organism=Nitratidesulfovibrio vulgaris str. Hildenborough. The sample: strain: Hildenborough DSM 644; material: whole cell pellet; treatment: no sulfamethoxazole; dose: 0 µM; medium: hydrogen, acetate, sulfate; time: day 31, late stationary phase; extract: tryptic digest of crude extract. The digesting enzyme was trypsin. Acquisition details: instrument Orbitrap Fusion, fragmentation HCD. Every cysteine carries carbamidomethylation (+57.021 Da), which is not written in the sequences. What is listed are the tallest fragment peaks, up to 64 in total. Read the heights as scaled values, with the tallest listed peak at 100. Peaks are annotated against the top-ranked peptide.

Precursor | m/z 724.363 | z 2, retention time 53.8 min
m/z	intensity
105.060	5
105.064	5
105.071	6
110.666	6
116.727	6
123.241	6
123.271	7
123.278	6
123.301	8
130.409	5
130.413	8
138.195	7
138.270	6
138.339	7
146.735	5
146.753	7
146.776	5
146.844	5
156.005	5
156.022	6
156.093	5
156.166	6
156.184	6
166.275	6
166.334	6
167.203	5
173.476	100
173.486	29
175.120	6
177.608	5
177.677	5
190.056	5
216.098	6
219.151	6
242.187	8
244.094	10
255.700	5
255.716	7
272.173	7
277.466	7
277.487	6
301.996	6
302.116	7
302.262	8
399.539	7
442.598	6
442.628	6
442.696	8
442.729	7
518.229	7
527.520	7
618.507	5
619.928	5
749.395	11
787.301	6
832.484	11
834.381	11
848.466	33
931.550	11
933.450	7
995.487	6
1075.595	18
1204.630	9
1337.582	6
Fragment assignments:
175.120 → y1
216.098 → a2
244.094 → b2
272.173 → y2
749.395 → y6
848.466 → y7
995.487 → b10-H2O
1075.595 → y10
1204.630 → y11
Best match: NEEGGIVSQVYPR [99%]
Modifications: none; Molecular formula: C62H98N18O22; Theoretical neutral mass: 1446.7103 Da; Matched intensity: 18%; Bonds covered: 6 of 12; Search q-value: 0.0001; Source protein: Menaquinone reductase, iron-sulfur cluster-binding subunit (qrcC, Q72E85); Residues: 95-107; Organism: Nitratidesulfovibrio vulgaris; Residues whose order the peaks leave open: N1-E2, G4-I6, S8-Y11